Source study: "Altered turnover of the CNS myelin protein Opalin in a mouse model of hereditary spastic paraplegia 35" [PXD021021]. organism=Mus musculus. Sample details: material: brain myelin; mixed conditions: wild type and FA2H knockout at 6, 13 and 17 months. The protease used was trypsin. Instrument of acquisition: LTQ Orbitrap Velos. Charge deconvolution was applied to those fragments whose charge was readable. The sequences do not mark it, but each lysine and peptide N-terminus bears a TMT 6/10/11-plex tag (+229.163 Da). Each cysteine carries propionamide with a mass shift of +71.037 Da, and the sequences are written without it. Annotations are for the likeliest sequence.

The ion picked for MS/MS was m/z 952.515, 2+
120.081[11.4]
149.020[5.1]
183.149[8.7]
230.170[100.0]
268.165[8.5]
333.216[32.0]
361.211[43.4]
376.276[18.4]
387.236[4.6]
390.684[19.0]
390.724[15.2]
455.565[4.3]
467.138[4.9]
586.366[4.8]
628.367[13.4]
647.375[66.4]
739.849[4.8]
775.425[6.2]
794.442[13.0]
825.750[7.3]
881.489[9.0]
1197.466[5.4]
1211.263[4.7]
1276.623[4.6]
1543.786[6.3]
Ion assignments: 376.276 -> y1 +K, 647.375 -> y3 +PC, 794.442 -> y4 +F, 361.211 -> b1 +M, 628.367 -> b4 +PLG, 333.216 -> a1, 268.165 -> internal-PLG, 120.081 -> immonium F, 230.170 -> tag ion
Potential peptides:
1. MPLGFTFSFPCK (prob. 0.99)
Modified residues: only the fixed ones | Intensity explained: 73% | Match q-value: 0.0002 | Protein match: Hexokinase-1 (Hk1, P17710) | Location: 652-663 | Species: Mus musculus | Neutral mass: 1903.015 Da